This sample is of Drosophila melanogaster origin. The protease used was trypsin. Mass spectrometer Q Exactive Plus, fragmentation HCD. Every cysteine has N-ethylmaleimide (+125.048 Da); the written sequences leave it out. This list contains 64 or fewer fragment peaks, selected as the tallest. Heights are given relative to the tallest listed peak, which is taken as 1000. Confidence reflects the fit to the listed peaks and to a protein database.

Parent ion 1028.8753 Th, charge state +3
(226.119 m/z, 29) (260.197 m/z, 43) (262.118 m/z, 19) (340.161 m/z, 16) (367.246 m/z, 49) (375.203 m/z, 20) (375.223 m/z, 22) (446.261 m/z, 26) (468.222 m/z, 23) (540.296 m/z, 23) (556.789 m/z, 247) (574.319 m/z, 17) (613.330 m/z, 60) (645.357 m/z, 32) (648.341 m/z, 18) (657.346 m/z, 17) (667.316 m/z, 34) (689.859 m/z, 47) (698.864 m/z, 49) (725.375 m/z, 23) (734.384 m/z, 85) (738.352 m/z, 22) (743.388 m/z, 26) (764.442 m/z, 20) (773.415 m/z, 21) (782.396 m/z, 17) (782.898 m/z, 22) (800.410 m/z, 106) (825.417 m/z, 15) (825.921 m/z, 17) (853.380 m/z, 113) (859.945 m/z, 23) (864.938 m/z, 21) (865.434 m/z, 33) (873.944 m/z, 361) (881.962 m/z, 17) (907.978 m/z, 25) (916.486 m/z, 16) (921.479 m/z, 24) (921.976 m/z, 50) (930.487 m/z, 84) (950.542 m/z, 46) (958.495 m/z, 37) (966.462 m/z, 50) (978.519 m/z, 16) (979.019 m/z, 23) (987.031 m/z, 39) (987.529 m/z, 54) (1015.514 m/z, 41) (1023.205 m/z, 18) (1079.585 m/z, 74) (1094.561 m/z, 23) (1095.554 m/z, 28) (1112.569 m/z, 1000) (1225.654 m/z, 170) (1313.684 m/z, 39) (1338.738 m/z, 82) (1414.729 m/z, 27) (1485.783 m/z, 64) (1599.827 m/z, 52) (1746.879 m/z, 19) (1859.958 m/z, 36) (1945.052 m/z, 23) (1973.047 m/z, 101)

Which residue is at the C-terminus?
K, that is, lysine.

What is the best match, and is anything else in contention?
{"RPIPQTASVEFSTANFLLPGGQQAQADLK": "99%"}

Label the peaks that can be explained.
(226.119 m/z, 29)[internal PQ] (260.197 m/z, 43)[y2] (262.118 m/z, 19)[internal NF] (340.161 m/z, 16)[internal PGGQ] (367.246 m/z, 49)[b3] (375.203 m/z, 20)[internal NFL] (375.223 m/z, 22)[y3] (446.261 m/z, 26)[y4] (468.222 m/z, 23)[internal PGGQQ] (540.296 m/z, 23)[b10++] (556.789 m/z, 247)[y11++] (574.319 m/z, 17)[y5] (613.330 m/z, 60)[y12++] (645.357 m/z, 32)[y6] (648.341 m/z, 18)[b12-H2O++] (657.346 m/z, 17)[b12++] (667.316 m/z, 34)[?] (689.859 m/z, 47)[?] (698.864 m/z, 49)[b13-H2O++] (725.375 m/z, 23)[?] (734.384 m/z, 85)[b14-H2O++] (738.352 m/z, 22)[?] (743.388 m/z, 26)[b14++] (764.442 m/z, 20)[b7] (773.415 m/z, 21)[y7] (782.396 m/z, 17)[?] (782.898 m/z, 22)[?] (800.410 m/z, 106)[b15++] (825.417 m/z, 15)[?] (825.921 m/z, 17)[?] (853.380 m/z, 113)[?] (859.945 m/z, 23)[?] (864.938 m/z, 21)[b16-H2O++] (865.434 m/z, 33)[b16-NH3++] (873.944 m/z, 361)[b16++] (881.962 m/z, 17)[?] (907.978 m/z, 25)[?] (916.486 m/z, 16)[?] (921.479 m/z, 24)[b17-H2O++] (921.976 m/z, 50)[b17-NH3++] (930.487 m/z, 84)[b17++] (950.542 m/z, 46)[b9] (958.495 m/z, 37)[y9] (966.462 m/z, 50)[?] (978.519 m/z, 16)[b18-NH3++] (979.019 m/z, 23)[b18-NH3++ 13C] (987.031 m/z, 39)[b18++] (987.529 m/z, 54)[b18++ 13C] (1015.514 m/z, 41)[y10] (1023.205 m/z, 18)[p-NH3+++] (1079.585 m/z, 74)[b10] (1094.561 m/z, 23)[y11-H2O] (1095.554 m/z, 28)[?] (1112.569 m/z, 1000)[y11] (1225.654 m/z, 170)[y12] (1313.684 m/z, 39)[b12] (1338.738 m/z, 82)[y13] (1414.729 m/z, 27)[b13] (1485.783 m/z, 64)[?] (1599.827 m/z, 52)[?] (1746.879 m/z, 19)[b16] (1859.958 m/z, 36)[b17] (1945.052 m/z, 23)[a18] (1973.047 m/z, 101)[b18]

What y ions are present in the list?
y2, y3, y4, y5, y6, y7, y9, y10, y11, y12 and y13.

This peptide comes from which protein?
ATP-citrate synthase (Q6AWP8), residues 424 to 452 (other genes whose proteins hold it: 1).